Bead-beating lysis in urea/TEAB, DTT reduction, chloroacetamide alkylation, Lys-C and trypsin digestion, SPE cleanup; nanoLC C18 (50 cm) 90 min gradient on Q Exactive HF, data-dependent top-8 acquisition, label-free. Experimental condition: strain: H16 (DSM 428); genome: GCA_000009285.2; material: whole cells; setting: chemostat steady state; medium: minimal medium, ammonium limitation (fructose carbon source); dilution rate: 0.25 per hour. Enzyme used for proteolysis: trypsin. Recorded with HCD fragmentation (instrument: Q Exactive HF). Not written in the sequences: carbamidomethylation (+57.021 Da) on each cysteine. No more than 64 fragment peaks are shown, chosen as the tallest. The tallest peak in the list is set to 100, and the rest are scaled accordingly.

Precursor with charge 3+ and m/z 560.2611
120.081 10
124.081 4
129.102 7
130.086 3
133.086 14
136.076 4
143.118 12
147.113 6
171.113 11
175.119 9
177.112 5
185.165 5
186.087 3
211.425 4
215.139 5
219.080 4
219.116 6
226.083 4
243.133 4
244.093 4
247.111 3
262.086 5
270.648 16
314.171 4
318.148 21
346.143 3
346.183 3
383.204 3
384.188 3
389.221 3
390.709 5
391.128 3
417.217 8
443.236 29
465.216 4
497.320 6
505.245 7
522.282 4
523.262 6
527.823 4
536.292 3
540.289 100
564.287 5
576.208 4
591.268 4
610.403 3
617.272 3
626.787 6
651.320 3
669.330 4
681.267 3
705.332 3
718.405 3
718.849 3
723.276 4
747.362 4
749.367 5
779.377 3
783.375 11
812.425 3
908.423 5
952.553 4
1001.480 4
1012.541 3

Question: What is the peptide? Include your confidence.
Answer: VAM(+15.99)VFGQM(+15.99)NEPPGNR, almost certain

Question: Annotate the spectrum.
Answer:
- 175.119: y(1)+
- 346.183: y(3)+
- 443.236: y(4)+
- 540.289: y(5)+
- 270.648: y(5)++
- 669.330: y(6)+
- 783.375: y(7)+
- 171.113: b(2)+
- 318.148: b(3)+
- 417.217: b(4)+
- 564.287: b(5)+
- 749.367: b(7)+
- 523.262: y(5)-NH3+
- 651.320: y(6)-H2O+
- 143.118: a(2)+
- 389.221: a(4)+
- 536.292: a(5)+
- 186.087: int GQ
- 219.080: int AM(+15.99)
- 219.116: int M(+15.99)V-CO
- 226.083: int NE-H2O
- 244.093: int NE
- 247.111: int M(+15.99)V
- 262.086: int M(+15.99)N
- 391.128: int M(+15.99)NE
- 465.216: int AM(+15.99)VF
- 120.081: immonium F

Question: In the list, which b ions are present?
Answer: b2, b3, b4, b5 and b7.